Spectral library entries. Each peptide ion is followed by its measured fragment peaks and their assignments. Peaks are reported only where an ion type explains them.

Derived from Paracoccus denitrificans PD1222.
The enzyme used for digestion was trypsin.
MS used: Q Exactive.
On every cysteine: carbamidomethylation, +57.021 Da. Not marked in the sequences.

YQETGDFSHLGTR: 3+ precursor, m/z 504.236
110.072;72 [imm(H)]
112.087;75 [imm(R-NH3)]
120.081;76 [imm(F)]
136.076;1000 [imm(Y)]
157.109;100 [y1-H2O]
158.093;121 [y1-NH3]
159.077;76 [TG internal]
175.119;468 [y1]
274.103;56 [TGD internal]
292.130;91 [b2]
333.188;190 [y3]
409.220;61 [y7 2+]
446.273;145 [y4]
545.769;73 [y10 2+]
583.332;99 [y5]
601.284;68 [y11-H2O 2+]
665.806;75 [y12-NH3 2+]
817.433;89 [y7]
989.482;70 [y9]
Conf.: very strong